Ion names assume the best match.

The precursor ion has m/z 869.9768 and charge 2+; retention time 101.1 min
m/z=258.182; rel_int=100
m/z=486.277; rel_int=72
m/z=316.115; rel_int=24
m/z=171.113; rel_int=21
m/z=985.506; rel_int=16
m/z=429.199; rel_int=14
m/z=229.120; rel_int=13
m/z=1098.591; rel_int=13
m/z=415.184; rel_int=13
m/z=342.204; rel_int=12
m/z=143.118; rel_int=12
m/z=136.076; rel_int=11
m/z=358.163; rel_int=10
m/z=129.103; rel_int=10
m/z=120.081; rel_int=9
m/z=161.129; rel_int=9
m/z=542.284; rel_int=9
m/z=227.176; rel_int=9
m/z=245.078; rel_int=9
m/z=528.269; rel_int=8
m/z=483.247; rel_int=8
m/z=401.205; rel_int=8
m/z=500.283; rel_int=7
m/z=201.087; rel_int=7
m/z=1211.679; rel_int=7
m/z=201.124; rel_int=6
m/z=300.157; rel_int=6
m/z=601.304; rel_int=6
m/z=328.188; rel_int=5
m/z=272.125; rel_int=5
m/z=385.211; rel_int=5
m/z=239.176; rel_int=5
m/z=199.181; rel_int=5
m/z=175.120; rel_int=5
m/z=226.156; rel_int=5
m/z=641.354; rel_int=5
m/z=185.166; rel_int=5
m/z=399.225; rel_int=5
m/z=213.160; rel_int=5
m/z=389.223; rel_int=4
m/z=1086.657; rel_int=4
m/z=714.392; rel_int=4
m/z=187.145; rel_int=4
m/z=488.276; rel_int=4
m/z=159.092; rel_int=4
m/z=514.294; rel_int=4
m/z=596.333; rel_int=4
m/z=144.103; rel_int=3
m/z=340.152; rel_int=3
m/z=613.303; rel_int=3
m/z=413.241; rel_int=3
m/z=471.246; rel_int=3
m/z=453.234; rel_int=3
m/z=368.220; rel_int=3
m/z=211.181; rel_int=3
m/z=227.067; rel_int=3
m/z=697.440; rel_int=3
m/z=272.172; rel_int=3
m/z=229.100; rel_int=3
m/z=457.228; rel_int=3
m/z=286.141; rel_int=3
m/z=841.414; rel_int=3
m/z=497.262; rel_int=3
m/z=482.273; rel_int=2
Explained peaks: none made
What it could be: no peptide assigned
Observed mass: 1737.939 Da

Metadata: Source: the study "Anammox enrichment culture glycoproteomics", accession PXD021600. The study covers Candidatus Kuenenia stuttgartensis and Candidatus Brocadia sapporoensis. Conditions of this sample: material: enrichment culture biomass. Digestion was done with trypsin. MS/MS on Q Exactive, fragmentation by HCD.